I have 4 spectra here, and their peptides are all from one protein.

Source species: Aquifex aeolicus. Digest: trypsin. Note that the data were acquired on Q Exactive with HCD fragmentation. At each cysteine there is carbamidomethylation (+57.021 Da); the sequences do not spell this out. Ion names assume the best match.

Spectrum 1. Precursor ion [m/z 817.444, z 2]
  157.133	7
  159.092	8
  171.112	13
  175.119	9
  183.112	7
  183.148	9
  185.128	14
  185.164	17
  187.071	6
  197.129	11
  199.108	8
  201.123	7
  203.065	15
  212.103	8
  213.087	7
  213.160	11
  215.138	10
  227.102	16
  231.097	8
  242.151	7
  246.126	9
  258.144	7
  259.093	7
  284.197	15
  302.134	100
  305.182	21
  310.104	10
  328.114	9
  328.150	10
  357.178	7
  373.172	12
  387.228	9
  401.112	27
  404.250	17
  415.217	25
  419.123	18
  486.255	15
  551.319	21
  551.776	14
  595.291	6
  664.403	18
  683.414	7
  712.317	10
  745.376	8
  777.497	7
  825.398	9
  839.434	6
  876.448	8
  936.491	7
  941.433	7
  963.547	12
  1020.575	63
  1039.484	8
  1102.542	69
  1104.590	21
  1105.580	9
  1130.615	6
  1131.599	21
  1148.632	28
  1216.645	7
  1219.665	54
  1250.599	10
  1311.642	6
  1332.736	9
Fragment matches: [(305.182, "y3 +GTK"), (404.250, "y4 +V"), (551.319, "y5 +F"), (664.403, "y6 +L"), (963.547, "y9 +GEI"), (1020.575, "y10 +G"), (1148.632, "y11 +Q"), (1219.665, "y12 +A"), (1332.736, "y13 +I"), (203.065, "b2 +SD"), (302.134, "b3 +V"), (415.217, "b4 +I"), (486.255, "b5 +A"), (387.228, "y4-17"), (1130.615, "y11-18"), (1131.599, "y11-17"), (157.133, "internal-IA-28"), (185.128, "internal-IA"), (185.164, "internal-VI-28"), (187.071, "internal-GE"), (213.160, "internal-VI"), (258.144, "internal-VGT"), (284.197, "internal-VIA"), (357.178, "internal-GGEI")]
Peptide candidates:
1. SDVIAQGGEILFVGTK: confident

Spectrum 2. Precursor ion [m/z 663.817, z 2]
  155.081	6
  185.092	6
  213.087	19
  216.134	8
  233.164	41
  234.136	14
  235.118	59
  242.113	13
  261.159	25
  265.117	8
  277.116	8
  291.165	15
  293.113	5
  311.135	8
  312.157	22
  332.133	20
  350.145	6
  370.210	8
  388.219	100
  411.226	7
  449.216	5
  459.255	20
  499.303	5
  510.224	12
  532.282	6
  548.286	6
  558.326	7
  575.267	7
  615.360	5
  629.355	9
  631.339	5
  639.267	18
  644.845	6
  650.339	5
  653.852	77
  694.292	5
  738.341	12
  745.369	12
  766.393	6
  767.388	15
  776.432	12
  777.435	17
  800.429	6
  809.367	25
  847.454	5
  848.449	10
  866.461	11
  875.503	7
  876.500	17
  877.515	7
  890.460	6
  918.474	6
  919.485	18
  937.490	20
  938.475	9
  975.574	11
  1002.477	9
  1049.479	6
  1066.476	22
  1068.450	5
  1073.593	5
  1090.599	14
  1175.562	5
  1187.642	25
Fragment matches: [(510.224, "y4"), (639.267, "y5 +E"), (738.341, "y6 +V"), (809.367, "y7 +A"), (1066.476, "y9 +EQ"), (261.159, "b2 +LF"), (575.267, "y5-64"), (311.135, "y5-18(2+)"), (745.369, "y7-64"), (1002.477, "y9-64"), (233.164, "a2")]
Peptide candidates:
1. LFEQAVEM[Oxidation]SEK: confident

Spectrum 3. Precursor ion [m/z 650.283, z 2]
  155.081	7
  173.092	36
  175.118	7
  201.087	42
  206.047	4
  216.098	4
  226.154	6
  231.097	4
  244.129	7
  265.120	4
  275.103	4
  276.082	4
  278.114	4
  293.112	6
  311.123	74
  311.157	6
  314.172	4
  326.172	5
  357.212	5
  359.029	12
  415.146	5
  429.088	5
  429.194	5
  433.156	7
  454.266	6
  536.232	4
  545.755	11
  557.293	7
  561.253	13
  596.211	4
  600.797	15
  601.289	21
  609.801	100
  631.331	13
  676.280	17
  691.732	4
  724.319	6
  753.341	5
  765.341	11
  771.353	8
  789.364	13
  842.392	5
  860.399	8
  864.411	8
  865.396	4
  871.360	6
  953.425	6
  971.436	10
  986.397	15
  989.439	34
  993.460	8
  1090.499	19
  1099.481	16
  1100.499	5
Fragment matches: [(311.123, "y2 +YE"), (871.360, "y7"), (986.397, "y8 +D"), (1099.481, "y9 +L"), (201.087, "b2 +AE"), (314.172, "b3 +L"), (429.194, "b4 +D"), (557.293, "b5 +K"), (860.399, "b8 +DST"), (989.439, "b9 +E"), (293.112, "y2-18"), (842.392, "b8-18"), (971.436, "b9-18"), (173.092, "a2"), (231.097, "internal-TE"), (244.129, "internal-DK"), (357.212, "internal-LDK"), (433.156, "internal-DSTE")]
Peptide candidates:
1. AELDKDSTEYE: confident

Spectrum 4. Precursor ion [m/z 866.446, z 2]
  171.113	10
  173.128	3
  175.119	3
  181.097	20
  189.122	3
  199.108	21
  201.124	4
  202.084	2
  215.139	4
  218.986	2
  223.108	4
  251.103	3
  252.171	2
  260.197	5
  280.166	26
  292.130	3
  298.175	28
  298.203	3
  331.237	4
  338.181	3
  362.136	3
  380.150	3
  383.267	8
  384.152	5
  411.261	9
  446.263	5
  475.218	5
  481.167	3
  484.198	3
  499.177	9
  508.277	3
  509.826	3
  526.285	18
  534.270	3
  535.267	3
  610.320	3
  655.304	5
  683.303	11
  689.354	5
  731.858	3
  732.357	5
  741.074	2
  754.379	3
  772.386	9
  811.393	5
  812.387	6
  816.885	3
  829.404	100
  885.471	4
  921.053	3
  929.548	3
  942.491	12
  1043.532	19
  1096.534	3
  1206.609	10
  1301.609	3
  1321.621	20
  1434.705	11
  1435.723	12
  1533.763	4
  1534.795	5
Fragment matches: [(260.197, "y2 +IK"), (331.237, "y3 +A"), (446.263, "y4 +D"), (732.357, "y7 +GND"), (829.404, "y8 +P"), (942.491, "y9 +I"), (1043.532, "y10 +T"), (1206.609, "y11 +Y"), (1321.621, "y12 +D"), (1434.705, "y13 +I"), (1533.763, "y14 +V"), (199.108, "b2 +PT"), (298.175, "b3 +V"), (411.261, "b4 +I"), (526.285, "b5 +D"), (689.354, "b6 +Y"), (811.393, "y8-18"), (812.387, "y8-17"), (181.097, "b2-18"), (280.166, "b3-18"), (508.277, "b5-18"), (772.386, "b7-18"), (885.471, "b8-18"), (171.113, "a2"), (383.267, "a4"), (173.128, "internal-TV-28"), (201.124, "internal-TV"), (215.139, "internal-TI"), (384.152, "internal-PGND"), (499.177, "internal-PGNDD")]
Peptide candidates:
1. PTVIDYTIPGNDDAIK: confident

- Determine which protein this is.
  Small ribosomal subunit protein uS2 (rpsB, O67809).

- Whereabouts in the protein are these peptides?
  SDVIAQGGEILFVGTK (58-73), PTVIDYTIPGNDDAIK (193-208), LFEQAVEMSEK (252-262), AELDKDSTEYE (264-274).

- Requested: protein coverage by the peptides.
  Together they cover 54 out of 274 residues (20%).